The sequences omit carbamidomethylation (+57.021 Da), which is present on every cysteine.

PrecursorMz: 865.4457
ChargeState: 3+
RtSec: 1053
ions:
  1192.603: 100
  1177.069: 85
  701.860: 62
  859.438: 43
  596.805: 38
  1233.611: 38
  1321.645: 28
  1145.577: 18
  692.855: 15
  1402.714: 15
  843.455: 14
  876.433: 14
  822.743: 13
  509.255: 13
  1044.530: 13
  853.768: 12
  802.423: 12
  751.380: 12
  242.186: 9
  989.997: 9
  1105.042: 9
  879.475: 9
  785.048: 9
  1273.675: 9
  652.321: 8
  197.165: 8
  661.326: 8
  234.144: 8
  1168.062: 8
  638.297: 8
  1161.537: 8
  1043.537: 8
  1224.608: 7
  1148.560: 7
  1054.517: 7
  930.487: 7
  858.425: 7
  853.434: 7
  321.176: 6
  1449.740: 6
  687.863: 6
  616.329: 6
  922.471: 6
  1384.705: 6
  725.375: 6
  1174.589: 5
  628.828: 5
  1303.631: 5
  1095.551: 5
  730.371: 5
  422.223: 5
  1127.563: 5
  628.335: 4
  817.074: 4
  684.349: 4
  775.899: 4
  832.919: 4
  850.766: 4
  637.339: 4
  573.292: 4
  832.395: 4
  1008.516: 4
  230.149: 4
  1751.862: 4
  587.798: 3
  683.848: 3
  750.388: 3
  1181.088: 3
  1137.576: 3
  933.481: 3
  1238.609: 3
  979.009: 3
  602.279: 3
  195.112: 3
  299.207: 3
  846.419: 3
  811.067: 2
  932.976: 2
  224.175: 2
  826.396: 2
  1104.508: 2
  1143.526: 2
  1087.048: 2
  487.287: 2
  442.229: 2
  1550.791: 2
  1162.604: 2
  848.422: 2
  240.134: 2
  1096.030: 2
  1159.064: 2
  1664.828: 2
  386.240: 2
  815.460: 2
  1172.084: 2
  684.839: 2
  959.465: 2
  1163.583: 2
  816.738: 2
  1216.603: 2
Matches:
1. KIGSTENISNTKEPSEKLESTSSK	firm
Modified residues: none | Theoretical neutral mass: 2593.3083 Da | Precursor mass error: +2.7 ppm | Bonds covered: 23 of 23 | Species: Homo sapiens
Fragment ions: 224.175 [b2-18]; 230.149 [int. TK]; 234.144 [y2]; 242.186 [b2]; 299.207 [b3]; 321.176 [y3]; 386.240 [b4]; 422.223 [y4]; 442.229 [int. KEPS]; 487.287 [b5]; 509.255 [y5]; 573.292 [b11^2+]; 587.798 [y11-18^2+]; 596.805 [y11^2+]; 616.329 [b6]; 628.335 [b12-18^2+]; 628.828 [b12-17^2+]; 637.339 [b12^2+]; 638.297 [y6]; 652.321 [y12-18^2+]; 661.326 [y12^2+]; 692.855 [b13-18^2+]; 701.860 [b13^2+]; 725.375 [y13^2+]; 730.371 [b7]; 750.388 [b14^2+]; 751.380 [y7]; 775.899 [y14^2+]; 785.048 [y22^3+]; 815.460 [a8]; 822.743 [y23^3+]; 832.919 [y15^2+]; 843.455 [b8]; 858.425 [b16^2+]; 859.438 [prec-18^3+]; 876.433 [y16^2+]; 879.475 [y8]; 922.471 [b17^2+]; 930.487 [b9]; 932.976 [y17^2+]; 933.481 [y17^2+ M+1]; 979.009 [b18^2+]; 989.997 [y18^2+]; 1008.516 [y9]; 1043.537 [b19^2+]; 1044.530 [b10]; 1054.517 [y19^2+]; 1087.048 [b20^2+]; 1095.551 [y10]; 1096.030 [y20-18^2+]; 1105.042 [y20^2+]; 1127.563 [b11-18]; 1137.576 [b21^2+]; 1145.577 [b11]; 1148.560 [y21^2+]; 1168.062 [y22-18^2+]; 1172.084 [b22-18^2+]; 1174.589 [y11-18]; 1177.069 [y22^2+]; 1181.088 [b22^2+]; 1192.603 [y11]; 1224.608 [b23^2+]; 1233.611 [y23^2+]; 1273.675 [b12]; 1303.631 [y12-18]; 1321.645 [y12]; 1384.705 [b13-18]; 1402.714 [b13]; 1449.740 [y13]; 1550.791 [y14]; 1664.828 [y15]; 1751.862 [y16]

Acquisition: Origin (species): Homo sapiens. Conditions of this sample: strain: HEK293T; material: cells. The digesting enzyme was trypsin. Precursors were fragmented using HCD.